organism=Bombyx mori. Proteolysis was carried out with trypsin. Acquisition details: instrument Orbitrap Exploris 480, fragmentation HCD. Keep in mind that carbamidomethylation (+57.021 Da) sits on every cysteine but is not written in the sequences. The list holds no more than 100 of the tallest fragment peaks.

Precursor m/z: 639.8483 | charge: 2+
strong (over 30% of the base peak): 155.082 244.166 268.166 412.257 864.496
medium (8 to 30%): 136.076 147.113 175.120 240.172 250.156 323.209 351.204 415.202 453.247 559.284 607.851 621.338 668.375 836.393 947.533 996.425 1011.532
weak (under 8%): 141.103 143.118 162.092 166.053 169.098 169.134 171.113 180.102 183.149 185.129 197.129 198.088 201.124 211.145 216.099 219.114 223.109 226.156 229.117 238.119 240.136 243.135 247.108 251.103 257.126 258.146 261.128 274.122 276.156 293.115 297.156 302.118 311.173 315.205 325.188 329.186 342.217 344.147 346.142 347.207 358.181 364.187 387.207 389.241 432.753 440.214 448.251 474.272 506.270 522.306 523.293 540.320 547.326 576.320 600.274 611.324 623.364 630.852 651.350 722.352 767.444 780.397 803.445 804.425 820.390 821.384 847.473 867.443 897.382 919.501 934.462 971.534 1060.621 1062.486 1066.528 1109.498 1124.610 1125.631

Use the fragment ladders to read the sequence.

The 2+ precursor ion, m/z 639.8483, has neutral mass 1277.682 Da.

Stepping through the y ions from the C-terminus, beginning from water plus a proton (19.018):
y1 147.113: +128.095 = K
y2 244.166: +97.053 = P
y3 315.205: +71.039 = A
y4 412.257: +97.052 = P
y5 540.320: +128.063 = Q
y6 668.375: +128.055 = Q
y7 767.444: +99.069 = V
y8 864.496: +97.052 = P
y9 1011.532: +147.036 = M(+15.99)
y10 1124.610: +113.078 = L/I
From the final y ion to the full peptide (MH+): 154.08 = tentatively G + P, order unknown

Start at 1.007 (a proton) and follow the b series from the N-terminus:
b2 155.082: +154.075 = tentatively G + P, order unknown
b3 268.166: +113.084 = L/I
b4 415.202: +147.036 = M(+15.99)
b6 611.324: +196.122 = tentatively P + V, order unknown
b8 867.443: +256.119 = perhaps Q + Q

Together the steps give [gap 154.075]LM[+15.9949]PVQQPAPK, with each open stretch written as its mass. I and L are not distinguished.

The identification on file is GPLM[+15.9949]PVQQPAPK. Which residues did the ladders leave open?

The gap of 154.075 is GP, calculated 154.074.
Its calculated mass is 1277.680 Da, and the precursor gives 1277.682.

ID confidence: firm, 99%
Explained peaks: 141.103: internal PA-CO; 147.113: y(1); 155.082: b(2); 169.098: internal PA; 169.134: internal PV-CO; 183.149: internal PL-CO; 197.129: internal PV; 211.145: internal PL; 226.156: y(2)-H2O; 240.172: a(3); 244.166: y(2); 250.156: b(3)-H2O; 257.126: internal QQ; 261.128: internal LM[+15.9949]; 268.166: b(3); 297.156: internal QPA; 315.205: y(3); 325.188: internal PVQ; 351.204: b(4)-CH4SO; 358.181: internal PLM[+15.9949]; 387.207: a(4); 412.257: y(4); 415.202: b(4); 432.753: y(8)++; 453.247: internal PVQQ; 474.272: y(9)-CH4SO++; 506.270: y(9)++; 523.293: y(5)-NH3; 540.320: y(5); 547.326: b(6)-CH4SO; 607.851: precursor-CH4SO++; 611.324: b(6); 621.338: internal PVQQPA; 651.350: y(6)-NH3; 668.375: y(6); 722.352: b(7)-NH3; 767.444: y(7); 803.445: b(8)-CH4SO; 847.473: y(8)-NH3; 864.496: y(8); 867.443: b(8); 947.533: y(9)-CH4SO; 971.534: b(10)-CH4SO; 1011.532: y(9); 1060.621: y(10)-CH4SO; 1124.610: y(10)
Likely co-fragmented peptide: AVICNYPDTAR, 2+, precursor 640.31. Ions: 171.113: b(2); 175.120: y(1); 347.207: y(3); 559.284: y(5); 836.393: y(7); 996.425: y(8)